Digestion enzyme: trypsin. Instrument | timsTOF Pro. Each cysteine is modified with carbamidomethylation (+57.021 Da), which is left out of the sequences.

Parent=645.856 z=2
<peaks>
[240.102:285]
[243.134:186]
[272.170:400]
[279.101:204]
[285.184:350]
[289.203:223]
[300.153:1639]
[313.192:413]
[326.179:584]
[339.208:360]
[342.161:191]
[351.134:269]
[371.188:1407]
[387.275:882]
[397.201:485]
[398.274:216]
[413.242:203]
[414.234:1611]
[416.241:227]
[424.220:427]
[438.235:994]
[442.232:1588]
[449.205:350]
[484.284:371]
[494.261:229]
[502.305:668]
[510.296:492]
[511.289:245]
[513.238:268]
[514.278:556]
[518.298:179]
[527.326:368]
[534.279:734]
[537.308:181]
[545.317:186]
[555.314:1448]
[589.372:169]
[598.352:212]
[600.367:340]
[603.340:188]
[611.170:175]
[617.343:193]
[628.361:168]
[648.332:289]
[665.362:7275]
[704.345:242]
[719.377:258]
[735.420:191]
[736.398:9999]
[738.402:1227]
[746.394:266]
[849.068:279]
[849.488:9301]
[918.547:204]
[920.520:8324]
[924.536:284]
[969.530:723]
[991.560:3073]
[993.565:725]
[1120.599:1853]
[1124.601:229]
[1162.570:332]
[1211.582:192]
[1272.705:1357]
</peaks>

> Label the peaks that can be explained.
243.134 LE internal, 300.153 b3, 371.188 b4, 387.275 y3, 414.234 a5, 416.241 y7-H2O²⁺, 424.220 b5-H2O, 442.232 b5, 449.205 AYDV internal, 484.284 y4-H2O, 502.305 y4, 537.308 b6-H2O, 555.314 b6, 617.343 y11²⁺, 648.332 y5-NH3, 665.362 y5, 719.377 y6-NH3, 736.398 y6, 849.488 y7, 920.520 y8, 991.560 y9, 1120.599 y10

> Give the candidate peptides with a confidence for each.
#1 GLEAALAYDVIR: 99%